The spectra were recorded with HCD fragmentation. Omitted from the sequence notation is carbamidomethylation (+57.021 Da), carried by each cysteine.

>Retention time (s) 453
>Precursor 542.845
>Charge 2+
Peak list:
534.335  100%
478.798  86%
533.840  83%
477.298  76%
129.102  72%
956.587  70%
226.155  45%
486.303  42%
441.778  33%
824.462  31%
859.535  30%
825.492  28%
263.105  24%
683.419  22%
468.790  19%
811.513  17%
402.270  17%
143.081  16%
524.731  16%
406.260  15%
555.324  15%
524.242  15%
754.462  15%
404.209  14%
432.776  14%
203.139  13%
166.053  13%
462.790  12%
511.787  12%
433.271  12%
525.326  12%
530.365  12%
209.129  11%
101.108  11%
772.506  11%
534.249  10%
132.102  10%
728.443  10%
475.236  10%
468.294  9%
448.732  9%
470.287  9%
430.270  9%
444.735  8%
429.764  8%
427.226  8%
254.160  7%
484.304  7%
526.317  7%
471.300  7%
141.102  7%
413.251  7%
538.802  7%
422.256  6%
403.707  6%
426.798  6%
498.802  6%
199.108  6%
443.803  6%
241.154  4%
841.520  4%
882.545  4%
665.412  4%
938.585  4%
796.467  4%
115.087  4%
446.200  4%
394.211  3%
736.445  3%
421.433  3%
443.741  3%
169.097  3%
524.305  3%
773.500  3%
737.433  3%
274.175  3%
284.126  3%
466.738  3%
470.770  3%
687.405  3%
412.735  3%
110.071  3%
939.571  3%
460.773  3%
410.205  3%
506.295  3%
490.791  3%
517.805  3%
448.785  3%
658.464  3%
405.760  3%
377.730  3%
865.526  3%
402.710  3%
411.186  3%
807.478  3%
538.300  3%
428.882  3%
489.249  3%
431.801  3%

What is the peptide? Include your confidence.
KPSNKKKAAL, firm, 99%

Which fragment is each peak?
[(101.11, "a1"), (115.09, "internal AA-CO"), (132.10, "y1"), (143.08, "internal AA"), (203.14, "y2"), (209.13, "b2-NH3"), (226.16, "b2"), (274.18, "y3"), (402.27, "y4"), (406.26, "b7++"), (410.21, "b4-NH3"), (427.23, "b4"), (430.27, "y8++"), (432.78, "b8-H2O++"), (441.78, "b8++"), (468.29, "b9-H2O++"), (470.29, "y9-NH3++"), (477.30, "b9++"), (478.80, "y9++"), (530.37, "y5"), (533.84, "precursor-H2O++"), (534.34, "precursor-NH3++"), (538.30, "b5-NH3"), (555.32, "b5"), (658.46, "y6"), (665.41, "b6-H2O"), (683.42, "b6"), (772.51, "y7"), (811.51, "b7"), (841.52, "y8-H2O"), (859.54, "y8"), (865.53, "b8-NH3"), (882.55, "b8"), (938.59, "y9-H2O"), (956.59, "y9")]

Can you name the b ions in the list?
b2, b4, b5, b6, b7, b8 and b9.

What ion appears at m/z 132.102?
It is y1 at m/z 132.102: the last residue (L), charge 1+.

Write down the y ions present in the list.
y1, y2, y3, y4, y5, y6, y7, y8 and y9.

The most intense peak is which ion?
You are looking at precursor-NH3++ at m/z 534.335, which corresponds to the whole peptide after loss of ammonia.